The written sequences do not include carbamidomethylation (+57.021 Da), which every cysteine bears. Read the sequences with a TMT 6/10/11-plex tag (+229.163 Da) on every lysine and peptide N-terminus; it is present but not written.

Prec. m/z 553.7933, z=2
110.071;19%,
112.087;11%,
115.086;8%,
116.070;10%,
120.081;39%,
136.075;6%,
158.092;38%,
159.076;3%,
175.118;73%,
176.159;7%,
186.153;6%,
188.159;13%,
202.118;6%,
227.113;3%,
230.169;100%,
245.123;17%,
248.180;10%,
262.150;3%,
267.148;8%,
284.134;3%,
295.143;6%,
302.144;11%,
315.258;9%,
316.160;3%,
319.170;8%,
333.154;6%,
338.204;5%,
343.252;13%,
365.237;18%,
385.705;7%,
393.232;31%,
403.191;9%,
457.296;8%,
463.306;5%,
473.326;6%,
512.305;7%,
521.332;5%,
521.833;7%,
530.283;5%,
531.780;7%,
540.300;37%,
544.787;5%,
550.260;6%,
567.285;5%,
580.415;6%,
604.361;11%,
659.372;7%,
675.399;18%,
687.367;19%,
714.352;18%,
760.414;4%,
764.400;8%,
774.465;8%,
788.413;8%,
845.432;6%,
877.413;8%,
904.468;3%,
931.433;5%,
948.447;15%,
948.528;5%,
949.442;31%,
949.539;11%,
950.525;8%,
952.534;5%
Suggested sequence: YFFTGSR, 98%
Formula: C50[13C]4H76N11[15N]O13
Monoisotopic mass: 1105.5759 Da
Matched intensity: 62%
Cleavages seen: 6 of 6
Protein match: Elongator complex protein 2 (Elp2, Q91WG4)
Position in protein: 683-689
Measured neutral mass: 1105.572 Da
Order not shown by the fragments: none
Annotated peaks: {"175.118": "y1", "262.150": "y2", "319.170": "y3", "567.285": "y5", "714.352": "y6", "393.232": "b1", "540.300": "b2", "687.367": "b3", "788.413": "b4", "845.432": "b5", "158.092": "y1-NH3", "245.123": "y2-NH3", "302.144": "y3-NH3", "403.191": "y4-NH3", "550.260": "y5-NH3", "365.237": "a1", "512.305": "a2", "659.372": "a3", "760.414": "a4", "544.787": "prec-H2O^2+", "159.076": "internal TG", "267.148": "internal FF-CO", "295.143": "internal FF", "112.087": "Imm-R-NH3", "120.081": "Imm-F", "136.075": "Imm-Y", "230.169": "intact tag"}

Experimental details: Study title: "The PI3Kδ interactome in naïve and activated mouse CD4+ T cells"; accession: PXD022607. The biological material was derived from Mus musculus. Conditions of this sample: material: CD4+ T cell blasts; extract: streptavidin affinity purification; mixed: p110δ-AviTag vs control pull-down, unstimulated vs TCR-stimulated. Proteins were proteolysed with trypsin. Acquired on Q Exactive Plus with HCD.